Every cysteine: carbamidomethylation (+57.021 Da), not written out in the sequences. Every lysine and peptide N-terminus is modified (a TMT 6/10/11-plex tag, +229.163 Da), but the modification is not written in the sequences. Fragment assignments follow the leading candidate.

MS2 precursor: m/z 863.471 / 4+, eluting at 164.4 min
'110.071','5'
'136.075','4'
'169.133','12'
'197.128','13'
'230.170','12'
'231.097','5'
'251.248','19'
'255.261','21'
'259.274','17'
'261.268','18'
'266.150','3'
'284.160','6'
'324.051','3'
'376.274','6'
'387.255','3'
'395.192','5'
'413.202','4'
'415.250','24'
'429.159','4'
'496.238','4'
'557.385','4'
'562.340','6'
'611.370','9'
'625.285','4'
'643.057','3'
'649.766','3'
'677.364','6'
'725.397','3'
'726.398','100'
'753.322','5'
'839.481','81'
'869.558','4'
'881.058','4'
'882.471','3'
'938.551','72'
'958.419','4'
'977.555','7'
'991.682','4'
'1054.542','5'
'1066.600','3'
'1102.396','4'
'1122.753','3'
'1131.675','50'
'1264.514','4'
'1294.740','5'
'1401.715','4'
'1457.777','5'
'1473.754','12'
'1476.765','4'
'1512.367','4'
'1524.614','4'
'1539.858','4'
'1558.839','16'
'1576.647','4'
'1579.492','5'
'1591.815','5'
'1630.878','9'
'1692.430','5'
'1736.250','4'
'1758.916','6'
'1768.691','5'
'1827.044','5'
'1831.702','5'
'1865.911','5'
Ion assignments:
376.27: y1 +K
562.34: y3 +EG
677.36: y4 +D
1131.68: y6 +PK
1294.74: y7 +Y
1558.84: y9 +TY
415.25: b2 +AN
611.37: b4 +PV
726.40: b5 +D
839.48: b6 +L
938.55: b7 +V
387.26: a2
169.13: int PV-CO
197.13: int PV
231.10: int ET
266.15: int PVS-H2O
284.16: int PVS
413.20: int PVSE
136.08: imm Y
230.17: whole tag
Assignment: ANPVDLVPVSETEIQATYYPKDEGK
Probability: 99%
Calculated monoisotopic mass: 3449.8539 Da; Bond coverage: 11 of 24; Organism: Mytilus galloprovincialis; Neutral mass: 3449.855 Da; Order taken from the database: A1-N2, P3-V4, P8-A16, T17-Y18, P20-K21, E23-G24

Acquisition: Sample: Mytilus galloprovincialis. Experimental condition: run type: fraction series; material: gills; mixed conditions: control, solvent control (acetone) and TDCPP 10 µg/L at 7 and 28 days; extract: high pH reversed-phase peptide fraction; fraction: fraction 4. The enzyme used for digestion was trypsin. Instrument = LTQ Orbitrap Elite.